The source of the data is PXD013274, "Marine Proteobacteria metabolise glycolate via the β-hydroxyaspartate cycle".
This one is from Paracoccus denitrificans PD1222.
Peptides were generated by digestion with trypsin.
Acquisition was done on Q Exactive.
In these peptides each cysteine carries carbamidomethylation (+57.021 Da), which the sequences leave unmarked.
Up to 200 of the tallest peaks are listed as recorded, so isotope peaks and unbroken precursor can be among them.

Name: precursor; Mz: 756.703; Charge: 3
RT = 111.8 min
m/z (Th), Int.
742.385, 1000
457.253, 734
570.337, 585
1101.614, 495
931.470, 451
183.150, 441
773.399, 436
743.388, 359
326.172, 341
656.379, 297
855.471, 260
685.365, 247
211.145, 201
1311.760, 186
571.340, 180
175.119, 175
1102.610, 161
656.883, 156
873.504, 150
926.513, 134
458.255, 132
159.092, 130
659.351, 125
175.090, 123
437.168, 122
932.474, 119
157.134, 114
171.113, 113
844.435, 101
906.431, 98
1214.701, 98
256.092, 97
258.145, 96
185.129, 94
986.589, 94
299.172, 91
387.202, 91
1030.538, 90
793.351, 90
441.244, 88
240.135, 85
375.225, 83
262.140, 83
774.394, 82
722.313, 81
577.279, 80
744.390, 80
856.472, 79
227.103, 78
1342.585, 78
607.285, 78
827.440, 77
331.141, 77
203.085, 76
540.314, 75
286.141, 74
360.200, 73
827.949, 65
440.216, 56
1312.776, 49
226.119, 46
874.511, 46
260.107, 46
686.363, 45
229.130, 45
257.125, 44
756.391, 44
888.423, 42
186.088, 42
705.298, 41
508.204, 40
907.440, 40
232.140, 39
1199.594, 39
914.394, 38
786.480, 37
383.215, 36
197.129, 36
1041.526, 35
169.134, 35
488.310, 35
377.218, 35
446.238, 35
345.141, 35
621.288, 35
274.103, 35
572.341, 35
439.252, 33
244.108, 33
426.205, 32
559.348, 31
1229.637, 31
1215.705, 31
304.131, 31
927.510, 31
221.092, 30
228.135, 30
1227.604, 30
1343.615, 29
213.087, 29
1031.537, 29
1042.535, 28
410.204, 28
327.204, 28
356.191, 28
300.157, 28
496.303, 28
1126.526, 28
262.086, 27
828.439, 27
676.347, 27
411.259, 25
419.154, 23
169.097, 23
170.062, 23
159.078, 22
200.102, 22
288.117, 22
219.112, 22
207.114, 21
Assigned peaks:
y1	175.119
y2	232.140
y3	360.200
y4	457.253
y4²⁺	229.130
y5	570.337
y6	685.365
y7	742.385
y8	855.471
y9	926.513
y10	1041.526
y12	1199.594
b2	244.108
b3	331.141
b5	607.285
b6	722.313
b7	793.351
b8	906.431
b10	1126.526
b12	1342.585
b8-H2O	888.423
int GSL-H2O	240.135
int GTD-H2O	256.092
int GSL	258.145
int GTD	274.103
int LGD	286.141
int TDA	288.117
int DAL	300.157
int DLP	326.172
int GTDA	345.141
int YGTD	437.168
imm W	159.092
y4 isotope	458.255
y5 isotope	571.340
y5 2nd isotope	572.341
y6 isotope	686.363
y7 isotope	743.388
y7 2nd isotope	744.390
y8 isotope	856.472
b8 isotope	907.440
y9 isotope	927.510
y10 isotope	1042.535
Ranking:
1. WGSLYDALYGTDALGDLPQGR, very strong, 99%
Chemical formula: C102H150N26O33; Calculated monoisotopic mass: 2267.0859 Da; Matched intensity: 48%; Backbone bonds with an ion: 18 of 20; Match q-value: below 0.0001; Protein match: Malate synthase G (glcB, A1B9C3); Taxon: Paracoccus denitrificans; Precursor neutral mass: 2267.087 Da; Residues the ladder does not order: W1-G2, L4-Y5
Apparently also in the isolation window: ALNAAVIAGVMQATNPDVNM(ox)VSAPVMAAER, charge 4, m/z 757.63; its peaks: b2 185.129, b3 299.172, b5 441.244, y4 446.238, b6 540.314, y5 577.279, y6 676.347, y7 773.399, y8 844.435, y9 931.470, y10 1030.538